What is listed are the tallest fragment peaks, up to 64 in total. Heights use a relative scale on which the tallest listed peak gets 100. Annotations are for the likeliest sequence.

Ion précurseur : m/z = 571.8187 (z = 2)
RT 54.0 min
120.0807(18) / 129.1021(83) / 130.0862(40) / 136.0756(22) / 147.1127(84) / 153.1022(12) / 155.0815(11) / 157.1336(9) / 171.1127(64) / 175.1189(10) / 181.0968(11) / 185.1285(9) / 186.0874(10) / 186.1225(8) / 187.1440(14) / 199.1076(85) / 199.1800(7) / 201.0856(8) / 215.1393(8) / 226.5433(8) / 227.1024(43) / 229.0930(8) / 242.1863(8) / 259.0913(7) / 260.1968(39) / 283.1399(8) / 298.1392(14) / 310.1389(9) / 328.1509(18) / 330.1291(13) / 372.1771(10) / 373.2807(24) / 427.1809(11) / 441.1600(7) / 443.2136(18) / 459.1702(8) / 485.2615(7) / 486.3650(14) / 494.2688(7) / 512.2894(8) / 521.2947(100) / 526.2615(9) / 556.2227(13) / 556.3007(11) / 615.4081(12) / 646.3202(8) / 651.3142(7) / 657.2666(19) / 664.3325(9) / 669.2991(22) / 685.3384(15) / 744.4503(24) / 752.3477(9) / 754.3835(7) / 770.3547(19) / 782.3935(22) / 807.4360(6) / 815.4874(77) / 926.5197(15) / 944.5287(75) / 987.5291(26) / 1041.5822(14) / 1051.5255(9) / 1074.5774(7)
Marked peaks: y(1) +K (147.1127), y(2) +I (260.1968), y(3) +L (373.2807), y(4) +I (486.3650), y(5) +E (615.4081), y(6) +E (744.4503), y(7) +A (815.4874), y(8) +E (944.5287), y(9) +P (1041.5822), y(9)++ (521.2947), b(2) +TP (199.1076), b(3) +E (328.1509), b(6) +AEE (657.2666), b(7) +I (770.3547), y(1)-H2O (129.1021), y(1)-NH3 (130.0862), y(2)-H2O (242.1863), y(8)-H2O (926.5197), y(9)-H2O++ (512.2894), b(2)-H2O (181.0968), b(3)-H2O (310.1389), b(7)-H2O (752.3477), a(2) (171.1127), internal EA (201.0856), internal PE (227.1024), internal EE (259.0913), internal PEA (298.1392), internal EAE (330.1291), internal EEI (372.1771), internal PEAE (427.1809), internal AEEI (443.2136), internal EAEE (459.1702), internal EEIL (485.2615), internal PEAEE (556.2227)
Top hit: TPEAEEILIK, probability 0.99
Molecular formula: C51H87N11O18 | Precursor mass error: -0.2 ppm | Explained intensity: 75% | Source protein: Glutamate dehydrogenase (Ferpe_1357, H9UD41) | Location: 331-340 | Order not fixed by the main ion series: none

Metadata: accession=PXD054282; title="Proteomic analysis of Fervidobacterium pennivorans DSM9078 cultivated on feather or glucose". Organism: Fervidobacterium pennivorans DSM 9078. Protease used: trypsin. Tandem mass spectra were obtained on Orbitrap Exploris 480.